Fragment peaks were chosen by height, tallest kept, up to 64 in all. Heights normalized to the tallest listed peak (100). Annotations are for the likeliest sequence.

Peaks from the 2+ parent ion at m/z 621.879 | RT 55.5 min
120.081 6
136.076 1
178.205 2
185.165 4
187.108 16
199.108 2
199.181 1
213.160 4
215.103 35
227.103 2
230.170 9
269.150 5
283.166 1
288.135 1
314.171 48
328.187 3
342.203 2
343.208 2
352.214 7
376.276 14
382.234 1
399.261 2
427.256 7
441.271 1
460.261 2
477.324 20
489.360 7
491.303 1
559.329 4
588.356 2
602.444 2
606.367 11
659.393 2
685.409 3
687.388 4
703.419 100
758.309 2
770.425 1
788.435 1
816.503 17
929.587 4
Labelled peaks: 376.276 [y1 +K(tmt)]; 477.324 [y2 +T]; 606.367 [y3 +E]; 703.419 [y4 +P]; 352.214 [y4++]; 816.503 [y5 +L]; 929.587 [y6 +I]; 215.103 [b2 +DV]; 314.171 [b3 +V]; 427.256 [b4 +I]; 588.356 [y3-H2O]; 685.409 [y4-H2O]; 343.208 [y4-H2O++]; 187.108 [a2]; 399.261 [a4]; 185.165 [internal VI-CO]; 199.108 [internal PE-CO]; 213.160 [internal VI]; 227.103 [internal PE]; 230.170 [whole tag]
Suggested sequence: DVVILPETK(tmt) (99%)
PTMs: a TMT 6/10/11-plex tag on K9
Intensity explained: 86%
Cleavages seen: 7 of 8
Observed mass: 1241.743 Da
Order not fixed by the main ion series: D1-V2

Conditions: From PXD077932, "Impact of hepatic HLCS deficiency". This one is from Mus musculus. Study of how liver-specific loss of the biotin ligase Hlcs, which removes all biotin-dependent carboxylation, changes the liver proteome. Livers of 24 h fasted Hlcs floxed mice injected with eGFP (control) or iCre virus were pooled in one TMT 10-plex set and fractionated into 24 fractions. The enzyme used for digestion was trypsin. Fragmentation was carried out by HCD, with Orbitrap Fusion Lumos as the instrument.